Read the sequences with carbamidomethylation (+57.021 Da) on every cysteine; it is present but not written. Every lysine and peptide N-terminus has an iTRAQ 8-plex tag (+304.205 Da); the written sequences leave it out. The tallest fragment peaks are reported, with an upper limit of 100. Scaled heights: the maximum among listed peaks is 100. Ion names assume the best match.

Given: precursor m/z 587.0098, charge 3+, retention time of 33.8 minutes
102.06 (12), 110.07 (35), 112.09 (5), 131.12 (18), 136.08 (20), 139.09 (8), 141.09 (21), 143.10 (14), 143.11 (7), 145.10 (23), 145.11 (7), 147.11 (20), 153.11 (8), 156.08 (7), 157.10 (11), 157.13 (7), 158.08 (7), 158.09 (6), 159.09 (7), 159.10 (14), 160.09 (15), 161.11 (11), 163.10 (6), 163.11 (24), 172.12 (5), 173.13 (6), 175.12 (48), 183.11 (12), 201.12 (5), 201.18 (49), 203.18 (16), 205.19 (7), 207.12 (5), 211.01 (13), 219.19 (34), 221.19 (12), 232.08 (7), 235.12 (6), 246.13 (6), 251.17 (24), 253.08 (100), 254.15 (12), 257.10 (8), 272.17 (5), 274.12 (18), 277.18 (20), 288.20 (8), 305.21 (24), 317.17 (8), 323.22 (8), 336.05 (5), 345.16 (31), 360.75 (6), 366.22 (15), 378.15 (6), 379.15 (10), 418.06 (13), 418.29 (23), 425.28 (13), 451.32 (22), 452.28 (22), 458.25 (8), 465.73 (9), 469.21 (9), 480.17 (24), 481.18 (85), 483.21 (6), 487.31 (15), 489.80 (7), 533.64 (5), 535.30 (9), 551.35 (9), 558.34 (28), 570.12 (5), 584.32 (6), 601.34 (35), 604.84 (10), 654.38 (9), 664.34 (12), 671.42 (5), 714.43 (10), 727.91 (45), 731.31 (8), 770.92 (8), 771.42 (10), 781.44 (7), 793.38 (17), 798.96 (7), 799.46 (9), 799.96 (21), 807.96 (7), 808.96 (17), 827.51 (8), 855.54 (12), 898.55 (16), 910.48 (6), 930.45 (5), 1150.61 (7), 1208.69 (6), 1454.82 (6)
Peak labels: 102.06: E immonium | 112.09: R-NH3 immonium | 158.09: y1-NH3 | 175.12: y1 | 360.75: y3++ | 425.28: y4++ | 452.28: b1 | 489.80: y5++ | 551.35: b2 | 604.84: y7++ | 654.38: y8++ | 781.44: b4 | 910.48: b5 | 1208.69: y7
Call: FVTEEELKR (fairly high, 90%)
Modified residues: only the fixed ones; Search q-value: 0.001; Protein's organism: Penaeus vannamei; Residues the ladder does not order: T3-E4, L7-K8

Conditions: The sample was sourced from Penaeus vannamei. Recorded for this sample: material: hepatopancreas; treatment: white spot syndrome virus infection; time: 12 h post infection. Protein digestion was performed with trypsin. The instrument was Q Exactive HF.